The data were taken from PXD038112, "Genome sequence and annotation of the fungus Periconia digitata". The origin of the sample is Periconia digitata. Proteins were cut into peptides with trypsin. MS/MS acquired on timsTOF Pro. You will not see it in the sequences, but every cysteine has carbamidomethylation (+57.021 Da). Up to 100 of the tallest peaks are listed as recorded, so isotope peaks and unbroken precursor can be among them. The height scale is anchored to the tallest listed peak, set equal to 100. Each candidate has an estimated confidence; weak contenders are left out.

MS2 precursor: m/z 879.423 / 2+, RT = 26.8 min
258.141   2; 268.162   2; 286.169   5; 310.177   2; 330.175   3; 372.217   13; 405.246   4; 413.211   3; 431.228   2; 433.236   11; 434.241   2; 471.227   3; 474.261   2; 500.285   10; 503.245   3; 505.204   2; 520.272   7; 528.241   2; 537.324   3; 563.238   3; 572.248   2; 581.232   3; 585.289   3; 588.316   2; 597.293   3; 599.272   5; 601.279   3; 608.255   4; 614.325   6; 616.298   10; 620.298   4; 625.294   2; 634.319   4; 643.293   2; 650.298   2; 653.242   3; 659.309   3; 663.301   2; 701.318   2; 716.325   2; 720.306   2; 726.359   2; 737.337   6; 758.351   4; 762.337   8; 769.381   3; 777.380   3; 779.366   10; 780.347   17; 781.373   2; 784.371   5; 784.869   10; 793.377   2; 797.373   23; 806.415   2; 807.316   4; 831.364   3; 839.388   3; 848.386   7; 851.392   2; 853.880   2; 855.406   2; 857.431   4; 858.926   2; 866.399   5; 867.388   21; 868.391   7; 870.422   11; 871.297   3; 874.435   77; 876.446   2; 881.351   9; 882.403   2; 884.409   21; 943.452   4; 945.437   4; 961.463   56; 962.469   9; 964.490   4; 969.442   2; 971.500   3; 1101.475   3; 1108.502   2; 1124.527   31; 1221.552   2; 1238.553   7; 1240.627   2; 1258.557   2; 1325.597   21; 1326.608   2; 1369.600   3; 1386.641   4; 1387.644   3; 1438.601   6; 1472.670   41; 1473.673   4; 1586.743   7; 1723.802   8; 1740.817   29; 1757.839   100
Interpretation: ATIFSNYSPYNQPQK (confidence 0.99)
Modified residues: none | Molecular formula: C80H116N20O25 | Theoretical neutral mass: 1756.8420 Da | Bonds covered: 11 of 14 | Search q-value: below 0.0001 | From protein: UDP-galactopyranose mutase (PDIGIT_LOCUS7641, A0A9W4XN45) | Protein positions: 352-366 | Species: Periconia digitata | Order taken from the database: A1-T2, P13-K15
Fragment matches: 372.217 y(3), 500.285 y(4), 614.325 y(5), 777.380 y(6), 874.435 y(7), 961.463 y(8), 1124.527 y(9), 1238.553 y(10), 1325.597 y(11), 663.301 y(11)²⁺, 1472.670 y(12), 793.377 y(13)²⁺, 286.169 b(3), 433.236 b(4), 520.272 b(5), 634.319 b(6), 797.373 b(7), 884.409 b(8), 1258.557 b(11), 1386.641 b(12), 258.141 y(2)-NH3, 597.293 y(5)-NH3, 943.452 y(8)-H2O, 1221.552 y(10)-NH3, 784.371 y(13)-H2O²⁺, 784.869 y(13)-NH3²⁺, 268.162 b(3)-H2O, 616.298 b(6)-H2O, 779.366 b(7)-H2O, 780.347 b(7)-NH3, 866.399 b(8)-H2O, 867.388 b(8)-NH3, 1369.600 b(12)-NH3, 405.246 a(4), 769.381 a(7), 870.422 precursor-H2O²⁺, 1757.839 precursor, 434.241 b(4)+i, 868.391 b(8)-NH3+i, 962.469 y(8)+i, 1326.608 y(11)+i, 1387.644 b(12)+i, 1473.673 y(12)+i